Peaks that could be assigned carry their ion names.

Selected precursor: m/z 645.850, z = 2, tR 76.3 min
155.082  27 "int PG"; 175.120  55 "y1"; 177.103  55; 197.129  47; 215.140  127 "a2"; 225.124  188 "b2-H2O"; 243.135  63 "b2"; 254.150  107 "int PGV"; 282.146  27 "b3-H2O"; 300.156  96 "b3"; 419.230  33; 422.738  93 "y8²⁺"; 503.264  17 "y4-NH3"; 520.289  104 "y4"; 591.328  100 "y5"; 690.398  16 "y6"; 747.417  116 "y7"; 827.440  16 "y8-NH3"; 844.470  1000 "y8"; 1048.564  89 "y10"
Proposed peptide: ELGFPGVAPFTR
Probability correct: 0.99
Modifications: none | Theoretical neutral mass: 1289.6768 Da | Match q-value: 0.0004 | Residues the ladder does not order: E1-L2, P9-T11

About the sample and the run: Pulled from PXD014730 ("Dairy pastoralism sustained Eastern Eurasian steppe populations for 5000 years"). Sample conditions: organism: Homo sapiens (ancient); material: dental calculus; extract: demineralized, SP3 protein extraction. The protein sample was treated with trypsin for digestion. Run on Q Exactive.